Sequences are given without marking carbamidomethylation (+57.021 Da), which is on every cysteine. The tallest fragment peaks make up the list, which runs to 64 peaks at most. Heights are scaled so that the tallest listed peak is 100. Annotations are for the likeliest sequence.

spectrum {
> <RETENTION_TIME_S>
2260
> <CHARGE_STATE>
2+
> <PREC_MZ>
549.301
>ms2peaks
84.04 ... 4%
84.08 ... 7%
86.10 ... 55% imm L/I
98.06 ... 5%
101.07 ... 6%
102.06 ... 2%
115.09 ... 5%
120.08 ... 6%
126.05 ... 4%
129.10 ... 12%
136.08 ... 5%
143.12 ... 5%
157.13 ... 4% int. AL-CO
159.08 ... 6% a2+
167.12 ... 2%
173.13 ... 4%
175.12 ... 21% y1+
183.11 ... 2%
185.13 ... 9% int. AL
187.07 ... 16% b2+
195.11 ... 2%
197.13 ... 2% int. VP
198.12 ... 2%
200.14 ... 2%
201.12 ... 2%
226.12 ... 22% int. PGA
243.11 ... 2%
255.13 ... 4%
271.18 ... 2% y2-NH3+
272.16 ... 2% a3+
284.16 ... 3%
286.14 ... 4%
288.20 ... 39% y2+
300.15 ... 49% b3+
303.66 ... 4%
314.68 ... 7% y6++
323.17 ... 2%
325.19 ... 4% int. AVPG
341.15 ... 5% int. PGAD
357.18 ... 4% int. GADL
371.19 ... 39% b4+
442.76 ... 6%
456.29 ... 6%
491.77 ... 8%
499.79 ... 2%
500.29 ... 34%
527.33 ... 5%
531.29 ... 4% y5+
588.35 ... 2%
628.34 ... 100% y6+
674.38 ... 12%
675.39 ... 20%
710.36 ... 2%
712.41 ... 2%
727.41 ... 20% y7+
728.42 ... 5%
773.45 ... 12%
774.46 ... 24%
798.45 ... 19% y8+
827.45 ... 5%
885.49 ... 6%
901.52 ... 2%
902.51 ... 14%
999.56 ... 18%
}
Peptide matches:
* DALAVPGADLR, probability 99%
Chemical formula: C47H80N14O16; Theoretical neutral mass: 1096.5877 Da; Matched intensity: 60%; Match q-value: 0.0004

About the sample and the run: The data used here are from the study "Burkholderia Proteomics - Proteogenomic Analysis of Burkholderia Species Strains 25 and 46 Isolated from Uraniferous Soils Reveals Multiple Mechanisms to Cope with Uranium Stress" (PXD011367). The sample derives from Burkholderia sp. H5.7(2011). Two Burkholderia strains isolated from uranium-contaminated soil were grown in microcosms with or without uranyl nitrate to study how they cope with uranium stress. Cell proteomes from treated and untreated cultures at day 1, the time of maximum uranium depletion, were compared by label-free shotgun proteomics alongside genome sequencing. Sample details: strain: SRS-46; genome: SAMN08567954; material: cells; treatment: uranyl nitrate; dose: 1000 µM uranium; time: 1 day; medium: 4 M medium with 0.04% yeast extract. Protease: trypsin. MS used: Q Exactive.